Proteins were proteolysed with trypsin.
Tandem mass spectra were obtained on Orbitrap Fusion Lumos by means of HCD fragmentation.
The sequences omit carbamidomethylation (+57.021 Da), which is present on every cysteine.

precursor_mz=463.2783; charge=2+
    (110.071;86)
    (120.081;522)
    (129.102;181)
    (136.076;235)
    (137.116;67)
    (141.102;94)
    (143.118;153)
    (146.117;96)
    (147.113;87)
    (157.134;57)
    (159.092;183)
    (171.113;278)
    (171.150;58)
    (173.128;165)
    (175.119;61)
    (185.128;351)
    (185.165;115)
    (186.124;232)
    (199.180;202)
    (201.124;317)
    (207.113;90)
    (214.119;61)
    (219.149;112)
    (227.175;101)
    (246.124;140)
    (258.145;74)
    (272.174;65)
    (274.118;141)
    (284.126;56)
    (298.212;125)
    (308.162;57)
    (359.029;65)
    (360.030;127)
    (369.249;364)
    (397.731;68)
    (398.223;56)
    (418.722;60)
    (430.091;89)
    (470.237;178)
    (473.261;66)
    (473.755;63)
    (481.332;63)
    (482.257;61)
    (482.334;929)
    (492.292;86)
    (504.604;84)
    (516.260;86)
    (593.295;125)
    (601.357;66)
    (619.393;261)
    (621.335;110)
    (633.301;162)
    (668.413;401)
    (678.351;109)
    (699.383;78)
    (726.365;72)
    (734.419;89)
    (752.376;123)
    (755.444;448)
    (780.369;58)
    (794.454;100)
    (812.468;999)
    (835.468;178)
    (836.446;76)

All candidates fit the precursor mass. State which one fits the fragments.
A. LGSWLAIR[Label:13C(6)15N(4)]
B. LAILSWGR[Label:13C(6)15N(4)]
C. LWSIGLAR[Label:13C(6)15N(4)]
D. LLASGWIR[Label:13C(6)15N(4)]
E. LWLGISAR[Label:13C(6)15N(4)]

Option A. Matching b and y ions: 9 for A, 3 for B, 3 for C, 5 for D and 2 for E.

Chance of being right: 0.99
What each peak is: 143.118 = a2; 159.092 = immonium W; 171.113 = b2; 185.128 = y1; 246.124 = SW-28 internal; 258.145 = b3; 274.118 = SW internal; 298.212 = y2; 369.249 = y3; 397.731 = y7-18(2+); 398.223 = y7-17(2+); 482.334 = y4; 668.413 = y5; 755.444 = y6; 794.454 = y7-18; 812.468 = y7